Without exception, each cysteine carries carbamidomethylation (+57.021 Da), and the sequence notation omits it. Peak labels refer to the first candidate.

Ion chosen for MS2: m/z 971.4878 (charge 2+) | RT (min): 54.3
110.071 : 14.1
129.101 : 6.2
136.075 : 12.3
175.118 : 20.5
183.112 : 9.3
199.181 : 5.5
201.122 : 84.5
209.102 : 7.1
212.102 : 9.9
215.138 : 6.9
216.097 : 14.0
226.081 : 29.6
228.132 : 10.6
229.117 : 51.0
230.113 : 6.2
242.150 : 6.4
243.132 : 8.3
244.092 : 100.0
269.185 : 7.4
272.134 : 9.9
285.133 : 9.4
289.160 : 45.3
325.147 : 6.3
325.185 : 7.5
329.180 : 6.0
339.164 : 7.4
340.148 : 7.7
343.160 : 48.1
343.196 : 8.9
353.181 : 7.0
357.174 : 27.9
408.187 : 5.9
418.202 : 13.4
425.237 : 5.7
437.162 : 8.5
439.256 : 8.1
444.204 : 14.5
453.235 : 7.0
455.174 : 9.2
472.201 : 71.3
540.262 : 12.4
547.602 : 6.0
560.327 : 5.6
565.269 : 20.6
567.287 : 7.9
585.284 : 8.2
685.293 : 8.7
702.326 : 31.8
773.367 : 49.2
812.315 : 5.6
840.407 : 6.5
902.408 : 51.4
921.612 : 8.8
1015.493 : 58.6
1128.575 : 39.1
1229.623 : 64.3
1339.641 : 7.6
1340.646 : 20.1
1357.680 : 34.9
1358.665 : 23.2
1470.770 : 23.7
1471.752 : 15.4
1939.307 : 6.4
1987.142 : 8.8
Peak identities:
175.118	y1+ +R
289.160	y2+ +N
418.202	y3+ +E
565.269	y4+ +F
702.326	y5+ +H
773.367	y6+ +A
902.408	y7+ +E
1015.493	y8+ +I
1128.575	y9+ +L
1229.623	y10+ +T
1357.680	y11+ +Q
1470.770	y12+ +L
229.117	b2+ +DL
343.160	b3+ +N
472.201	b4+ +E
585.284	b5+ +L
272.134	y2-NH3+
1340.646	y11-NH3+
325.147	b3-H2O+
455.174	b4-NH3+
201.122	a2+
444.204	a4+
209.102	internal-AH
212.102	internal-QT-H2O
215.138	internal-TL
216.097	internal-NE-CO
226.081	internal-NE-H2O
228.132	internal-LN
230.113	internal-QT
242.150	internal-LQ
243.132	internal-EL
244.092	internal-NE
285.133	internal-HF
325.185	internal-LQT-H2O
339.164	internal-LNE-H2O
343.196	internal-LQT
357.174	internal-LNE
110.071	H immonium
Candidate: DLNELQTLIEAHFENR
Certainty: high
Mods: none
Molecular formula: C84H132N24O29
Calculated monoisotopic mass: 1940.9592 Da
Bonds covered: 14 of 15
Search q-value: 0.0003
Precursor neutral mass: 1940.961 Da
Residues the ladder does not order: D1-L2

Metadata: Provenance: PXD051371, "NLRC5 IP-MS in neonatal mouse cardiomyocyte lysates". The sample material stems from Mus musculus. Proteolysis: trypsin. For these measurements the instrument was Q Exactive HF and fragmentation was done by HCD.